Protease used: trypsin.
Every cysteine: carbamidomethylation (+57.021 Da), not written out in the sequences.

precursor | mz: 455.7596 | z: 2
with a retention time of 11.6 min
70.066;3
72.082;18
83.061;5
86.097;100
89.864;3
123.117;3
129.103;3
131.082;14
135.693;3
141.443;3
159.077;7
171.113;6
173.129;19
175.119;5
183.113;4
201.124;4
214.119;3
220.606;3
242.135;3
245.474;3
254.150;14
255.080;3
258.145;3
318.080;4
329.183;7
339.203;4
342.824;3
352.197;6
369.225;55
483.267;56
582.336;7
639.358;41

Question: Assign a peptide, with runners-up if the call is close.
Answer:
1) ASLGVNPPR (confidence 99%)

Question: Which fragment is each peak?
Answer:
mz,ion
175.119,y1
369.225,y3
483.267,y4
242.135,y4++
582.336,y5
159.077,b2
329.183,b4
352.197,y3-NH3
254.150,b3-H2O
131.082,a2
171.113,int. LG
173.129,int. SL-CO
183.113,int. SL-H2O
201.124,int. SL
214.119,int. VN
258.145,int. SLG
70.066,imm P
72.082,imm V
86.097,imm L/I

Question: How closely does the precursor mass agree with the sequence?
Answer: The mass error is +1.6 ppm, as the calculated m/z is 455.7589.

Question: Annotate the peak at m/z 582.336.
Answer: Identity of m/z 582.336: y5 - the last 5 residues (VNPPR), charge 1+.

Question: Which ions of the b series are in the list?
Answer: b2 and b4.